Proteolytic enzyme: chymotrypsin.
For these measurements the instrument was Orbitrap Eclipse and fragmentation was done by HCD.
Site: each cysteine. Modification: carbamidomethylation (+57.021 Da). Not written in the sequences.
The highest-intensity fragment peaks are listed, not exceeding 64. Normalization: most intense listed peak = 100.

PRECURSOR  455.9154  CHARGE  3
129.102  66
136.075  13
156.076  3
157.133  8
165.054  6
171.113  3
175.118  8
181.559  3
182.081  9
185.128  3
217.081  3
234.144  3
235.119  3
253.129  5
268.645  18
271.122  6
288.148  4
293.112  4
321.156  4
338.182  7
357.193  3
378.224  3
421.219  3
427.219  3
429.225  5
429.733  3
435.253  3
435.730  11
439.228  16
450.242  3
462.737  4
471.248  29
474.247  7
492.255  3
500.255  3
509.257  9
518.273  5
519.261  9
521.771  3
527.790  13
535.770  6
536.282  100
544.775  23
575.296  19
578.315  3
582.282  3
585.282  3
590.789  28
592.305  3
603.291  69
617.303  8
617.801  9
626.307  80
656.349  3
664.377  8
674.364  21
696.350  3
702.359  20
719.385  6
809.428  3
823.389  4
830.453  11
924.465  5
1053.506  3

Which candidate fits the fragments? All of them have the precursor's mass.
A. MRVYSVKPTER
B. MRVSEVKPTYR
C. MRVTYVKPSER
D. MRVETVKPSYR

Chosen: B (MRVSEVKPTYR).

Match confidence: 99%
Ions assigned: immonium Y (136.075), y1 (175.118), internal SE (217.081), y4++ (268.645), b2-NH3 (271.122), b2 (288.148), y2-NH3 (321.156), y2 (338.182), y3-H2O (421.219), y3 (439.228), p-NH3+++ (450.242), b4 (474.247), y4-H2O (518.273), y4-NH3 (519.261), y4 (536.282), a5 (575.296), b5-H2O (585.282), b5 (603.291), y5 (664.377), a6 (674.364), b6 (702.359), b7 (830.453)